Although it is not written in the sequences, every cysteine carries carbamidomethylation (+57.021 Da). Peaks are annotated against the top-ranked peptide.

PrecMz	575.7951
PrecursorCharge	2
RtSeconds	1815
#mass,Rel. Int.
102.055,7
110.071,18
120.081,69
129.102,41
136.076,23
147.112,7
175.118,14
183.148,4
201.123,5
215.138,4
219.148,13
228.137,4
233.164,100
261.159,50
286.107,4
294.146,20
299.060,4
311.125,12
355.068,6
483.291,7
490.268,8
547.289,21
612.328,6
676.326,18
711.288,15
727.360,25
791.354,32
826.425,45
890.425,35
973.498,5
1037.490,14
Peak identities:
mz,ion
147.112,y1 +K
294.146,y2 +M(ox)
490.268,y4 +PV
547.289,y5 +G
676.326,y6 +E
791.354,y7 +D
890.425,y8 +V
1037.490,y9 +F
261.159,b2 +IF
129.102,y1-H2O
483.291,y5-CH4SO
612.328,y6-CH4SO
727.360,y7-CH4SO
826.425,y8-CH4SO
973.498,y9-CH4SO
233.164,a2
102.055,immonium E
120.081,immonium F
Interpretation: IFVDEGPVM(ox)K, 0.99
Chemical formula: C52H83N11O16S
Theoretical neutral mass: 1149.5740 Da
Backbone bonds with an ion: 8 of 9
Protein match: Large ribosomal subunit protein uL22 (rplV, Q9KNY9)
Residues: 74-83
Species: Vibrio cholerae
Order taken from the database: P7-V8

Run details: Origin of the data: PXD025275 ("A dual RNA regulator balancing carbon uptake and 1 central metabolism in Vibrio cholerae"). Source organism: Vibrio cholerae O1 biovar El Tor str. N16961. Sample conditions: material: cell lysate immunoprecipitate; genotype: wild type with SPA-tagged vcdP over-expression plasmid; treatment: anti-FLAG pull-down; medium: LB; time: mid-log phase. Protease used: trypsin. The fragmentation method was HCD, and the measurements were made on Q Exactive Plus.